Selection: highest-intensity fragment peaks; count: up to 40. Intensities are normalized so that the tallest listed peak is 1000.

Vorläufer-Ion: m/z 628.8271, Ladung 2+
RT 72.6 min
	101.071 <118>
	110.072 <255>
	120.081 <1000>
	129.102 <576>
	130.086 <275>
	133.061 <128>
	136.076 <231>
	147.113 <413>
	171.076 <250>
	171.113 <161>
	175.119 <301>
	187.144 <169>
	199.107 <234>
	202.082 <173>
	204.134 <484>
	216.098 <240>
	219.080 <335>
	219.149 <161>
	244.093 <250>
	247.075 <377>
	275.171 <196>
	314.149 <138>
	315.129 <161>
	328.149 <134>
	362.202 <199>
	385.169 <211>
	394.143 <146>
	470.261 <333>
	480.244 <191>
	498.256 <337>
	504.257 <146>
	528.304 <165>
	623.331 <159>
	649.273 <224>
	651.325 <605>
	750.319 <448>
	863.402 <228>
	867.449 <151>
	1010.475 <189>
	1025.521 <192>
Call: REAFFPFSAGK
Conf.: almost certain
Chemical formula: C60H85N15O15
Share of listed intensity explained: 40%
Backbone bonds with an ion: 6 of 10
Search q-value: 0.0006
Order not fixed by the main ion series: R1-F4, P6-F7
Fragment annotation:
	101.071 <118> = none
	110.072 <255> = none
	120.081 <1000> = Imm-F
	129.102 <576> = y_1-H2O
	130.086 <275> = y_1-NH3
	133.061 <128> = none
	136.076 <231> = none
	147.113 <413> = y_1
	171.076 <250> = none
	171.113 <161> = none
	175.119 <301> = none
	187.144 <169> = none
	199.107 <234> = none
	202.082 <173> = none
	204.134 <484> = y_2
	216.098 <240> = int SAG
	219.080 <335> = none
	219.149 <161> = none
	244.093 <250> = none
	247.075 <377> = none
	275.171 <196> = y_3
	314.149 <138> = none
	315.129 <161> = none
	328.149 <134> = none
	362.202 <199> = y_4
	385.169 <211> = none
	394.143 <146> = none
	470.261 <333> = none
	480.244 <191> = none
	498.256 <337> = none
	504.257 <146> = b_4
	528.304 <165> = none
	623.331 <159> = a_5
	649.273 <224> = none
	651.325 <605> = b_5
	750.319 <448> = none
	863.402 <228> = none
	867.449 <151> = none
	1010.475 <189> = none
	1025.521 <192> = none
Another precursor seems to contribute: DMFLTC[Carbamidomethyl]AQDR (2+, m/z 628.77): 175.12 (y_1), 247.08 (b_2), 394.14 (b_3), 649.27 (y_5), 750.32 (y_6), 863.40 (y_7), 1010.48 (y_8)

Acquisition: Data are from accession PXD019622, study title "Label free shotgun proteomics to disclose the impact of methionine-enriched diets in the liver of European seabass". Species of origin: Dicentrarchus labrax. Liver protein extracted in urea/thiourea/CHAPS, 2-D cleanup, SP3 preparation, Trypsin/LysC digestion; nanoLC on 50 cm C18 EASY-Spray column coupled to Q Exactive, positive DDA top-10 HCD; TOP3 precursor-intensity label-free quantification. Sample conditions: material: liver; time: 85 days of feeding. The protease here was trypsin. These spectra were measured on Q Exactive.